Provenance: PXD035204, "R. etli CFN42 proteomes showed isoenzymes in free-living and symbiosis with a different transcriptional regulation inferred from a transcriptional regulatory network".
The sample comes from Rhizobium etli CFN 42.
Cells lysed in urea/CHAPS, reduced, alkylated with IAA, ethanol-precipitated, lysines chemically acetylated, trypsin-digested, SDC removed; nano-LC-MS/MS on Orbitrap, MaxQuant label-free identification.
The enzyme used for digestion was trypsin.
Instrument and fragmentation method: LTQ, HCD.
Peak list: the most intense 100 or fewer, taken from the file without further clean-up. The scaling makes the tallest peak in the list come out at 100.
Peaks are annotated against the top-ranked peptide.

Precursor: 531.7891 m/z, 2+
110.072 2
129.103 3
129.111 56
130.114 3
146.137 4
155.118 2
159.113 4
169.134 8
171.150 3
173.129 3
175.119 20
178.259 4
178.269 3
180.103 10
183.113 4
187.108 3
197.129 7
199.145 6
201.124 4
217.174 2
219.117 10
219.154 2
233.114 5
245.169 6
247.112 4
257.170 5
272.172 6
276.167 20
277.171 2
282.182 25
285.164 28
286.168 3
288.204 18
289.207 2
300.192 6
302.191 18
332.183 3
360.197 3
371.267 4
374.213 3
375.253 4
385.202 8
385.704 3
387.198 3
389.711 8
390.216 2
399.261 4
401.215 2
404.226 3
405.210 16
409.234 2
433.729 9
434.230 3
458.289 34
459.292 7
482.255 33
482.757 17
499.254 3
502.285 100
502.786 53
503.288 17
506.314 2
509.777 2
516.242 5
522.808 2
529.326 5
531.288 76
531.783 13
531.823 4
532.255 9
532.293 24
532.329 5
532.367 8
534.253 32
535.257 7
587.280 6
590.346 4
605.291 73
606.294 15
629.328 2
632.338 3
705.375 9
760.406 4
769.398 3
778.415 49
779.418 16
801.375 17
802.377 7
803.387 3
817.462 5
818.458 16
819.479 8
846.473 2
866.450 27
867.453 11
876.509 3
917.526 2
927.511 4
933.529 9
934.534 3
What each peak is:
- 175.12: y1 +R
- 276.17: y2 +T
- 404.23: y4 +AG
- 632.34: y6 +ID
- 769.40: y7 +H
- 385.20: y7^2+
- 866.45: y8 +P
- 433.73: y8^2+
- 482.26: y9^2+ +P
- 197.13: b2 +VP
- 387.20: y4-NH3
- 169.13: a2
- 110.07: Imm-H
- 277.17: y2 iso1
- 385.70: y7^2+ iso1
- 434.23: y8^2+ iso1
- 482.76: y9^2+ iso1
- 867.45: y8 iso1
Putative IDs:
* VPPHIDAGTR, probability 99%
Chemical formula: C46H75N15O14
Monoisotopic mass: 1061.5618 Da
Mass error: +1.7 ppm
Backbone bonds with an ion: 7 of 9
Source protein: Elongation factor P (efp, Q2K302)
Location: 164-173
Protein's organism: Rhizobium etli
Termini: one end was not made by the enzyme
Order taken from the database: I5-D6, A7-G8